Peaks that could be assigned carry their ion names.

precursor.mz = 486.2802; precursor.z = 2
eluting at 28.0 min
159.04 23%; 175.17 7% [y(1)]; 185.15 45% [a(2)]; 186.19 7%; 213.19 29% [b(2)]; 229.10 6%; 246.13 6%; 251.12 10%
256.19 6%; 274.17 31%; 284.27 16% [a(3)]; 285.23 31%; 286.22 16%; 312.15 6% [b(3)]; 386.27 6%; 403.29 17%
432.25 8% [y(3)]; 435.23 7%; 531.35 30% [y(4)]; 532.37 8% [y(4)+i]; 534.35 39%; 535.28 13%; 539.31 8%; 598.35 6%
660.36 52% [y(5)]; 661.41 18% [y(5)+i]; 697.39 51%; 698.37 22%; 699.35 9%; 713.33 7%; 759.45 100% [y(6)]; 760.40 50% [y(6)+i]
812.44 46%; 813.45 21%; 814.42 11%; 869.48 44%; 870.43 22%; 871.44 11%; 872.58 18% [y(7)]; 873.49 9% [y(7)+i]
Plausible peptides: {"VLVEVQER": 0.99}
Formula: C42H74N12O14; Calculated monoisotopic mass: 970.5447 Da; Precursor error: +1.1 ppm; Matched intensity: 45%; Bond coverage: 6 of 7; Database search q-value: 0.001

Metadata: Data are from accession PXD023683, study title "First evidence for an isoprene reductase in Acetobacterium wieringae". Recorded for this sample: organism: enrichment culture (Acetobacterium wieringae and Comamonas sp.); material: cells; medium: H2/bicarbonate minimal medium; treatment: isoprene; time: 10 days. Cleavage enzyme: trypsin. MS2 spectra: HCD, acquired on Orbitrap Fusion Lumos. MS2 resolution: low (0.5 m/z tolerance).